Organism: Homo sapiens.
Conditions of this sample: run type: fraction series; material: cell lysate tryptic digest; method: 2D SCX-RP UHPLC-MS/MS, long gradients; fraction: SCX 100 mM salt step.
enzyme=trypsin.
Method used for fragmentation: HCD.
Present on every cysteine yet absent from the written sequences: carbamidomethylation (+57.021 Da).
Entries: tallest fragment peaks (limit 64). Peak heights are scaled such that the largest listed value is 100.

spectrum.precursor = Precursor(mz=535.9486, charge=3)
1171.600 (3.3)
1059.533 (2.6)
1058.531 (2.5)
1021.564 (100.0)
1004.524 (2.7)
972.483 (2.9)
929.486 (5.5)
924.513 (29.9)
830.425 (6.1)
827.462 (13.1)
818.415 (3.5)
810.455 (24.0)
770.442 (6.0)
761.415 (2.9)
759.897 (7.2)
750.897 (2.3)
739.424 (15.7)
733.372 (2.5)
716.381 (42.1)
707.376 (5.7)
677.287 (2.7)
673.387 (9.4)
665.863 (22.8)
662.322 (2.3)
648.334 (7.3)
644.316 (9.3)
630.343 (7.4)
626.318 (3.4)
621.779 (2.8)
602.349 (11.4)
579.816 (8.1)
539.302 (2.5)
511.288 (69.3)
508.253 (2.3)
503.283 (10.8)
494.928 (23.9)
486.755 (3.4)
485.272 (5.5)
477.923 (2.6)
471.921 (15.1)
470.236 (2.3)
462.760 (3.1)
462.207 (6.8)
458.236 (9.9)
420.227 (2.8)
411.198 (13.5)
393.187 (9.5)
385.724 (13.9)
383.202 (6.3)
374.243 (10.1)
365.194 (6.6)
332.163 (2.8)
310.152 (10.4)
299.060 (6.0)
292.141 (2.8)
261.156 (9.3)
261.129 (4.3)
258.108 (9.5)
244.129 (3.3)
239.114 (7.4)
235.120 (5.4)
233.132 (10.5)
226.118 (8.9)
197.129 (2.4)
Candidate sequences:
* SSTATHPPGPAVQ[Deamidated]LNK - 98%
Mods: deamidation on Q13
Calculated monoisotopic mass: 1604.8158 Da
Precursor mass error: +5.1 ppm
Share of listed intensity explained: 68%
Backbone bonds with an ion: 14 of 15
Source protein: Ribosomal RNA processing protein 1 homolog B (RRP1B, Q14684)
Species: Homo sapiens
Neutral mass: 1604.824 Da
Residues whose order the peaks leave open: N15-K16
Interpreted peaks: 226.118 [internal-GPA]; 235.120 [internal-HP]; 239.114 [internal-TH]; 244.129 [y2-17]; 258.108 [b3-18]; 261.156 [y2]; 292.141 [internal-ATH-18]; 310.152 [internal-ATH]; 374.243 [y3]; 385.724 [y7^2]; 411.198 [internal-TATH]; 420.227 [internal-PPGPA]; 462.760 [y9^2]; 477.923 [y14^3]; 485.272 [y4-18]; 503.283 [y4]; 511.288 [y10^2]; 579.816 [y11^2]; 602.349 [y5]; 630.343 [y12^2]; 665.863 [y13^2]; 673.387 [y6]; 707.376 [y14-18^2]; 716.381 [y14^2]; 750.897 [y15-18^2]; 759.897 [y15^2]; 770.442 [y7]; 827.462 [y8]; 924.513 [y9]; 1021.564 [y10]